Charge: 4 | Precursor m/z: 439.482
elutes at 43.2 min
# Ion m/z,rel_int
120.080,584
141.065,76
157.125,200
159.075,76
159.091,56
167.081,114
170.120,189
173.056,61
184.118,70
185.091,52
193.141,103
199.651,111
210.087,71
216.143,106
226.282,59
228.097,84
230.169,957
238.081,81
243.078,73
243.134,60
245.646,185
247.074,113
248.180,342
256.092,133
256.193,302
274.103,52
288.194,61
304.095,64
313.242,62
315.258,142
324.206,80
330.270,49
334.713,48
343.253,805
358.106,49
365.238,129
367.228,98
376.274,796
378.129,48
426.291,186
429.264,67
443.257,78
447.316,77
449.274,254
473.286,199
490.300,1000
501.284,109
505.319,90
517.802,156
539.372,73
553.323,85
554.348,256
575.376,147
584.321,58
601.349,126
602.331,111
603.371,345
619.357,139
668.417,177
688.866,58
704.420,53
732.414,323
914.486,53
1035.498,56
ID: (+229.16)-LM(+15.99)IEMDGTENK(+229.16) 0.99
Chemical formula: C68[13C]8H129N15[15N]2O25S2; Calculated monoisotopic mass: 1753.8996 Da; Intensity explained: 45%; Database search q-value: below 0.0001; From protein: Alpha-enolase (ENO1, P06733); Order not fixed by the main ion series: M2-I3, M5-G7, E9-N10
Ion assignments: cleaved tag at 230.17 | int. DGT-H2O at 256.09 | int. DGT at 274.10 | int. MDG at 304.10 | a1 at 315.26 | b1 at 343.25 | y1 at 376.27 | b2-CH4SO at 426.29 | y2-NH3 at 473.29 | b3-CH4SO at 539.37 | a3 at 575.38 | y3-H2O at 601.35 | y3-NH3 at 602.33 | b3 at 603.37 | y3 at 619.36 | b4-CH4SO at 668.42 | a4 at 704.42 | b4 at 732.41 | b6-CH4SO at 914.49 | b7 at 1035.50

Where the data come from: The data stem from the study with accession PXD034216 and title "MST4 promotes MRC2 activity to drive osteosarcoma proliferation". organism=Homo sapiens. Sample conditions: strain: SaOS-2; material: osteosarcoma cells; tmt mix: MST4 overexpression and empty vector control, three replicates each. The proteins were cleaved with trypsin. Fragmentation was carried out by HCD, with Orbitrap Fusion as the instrument.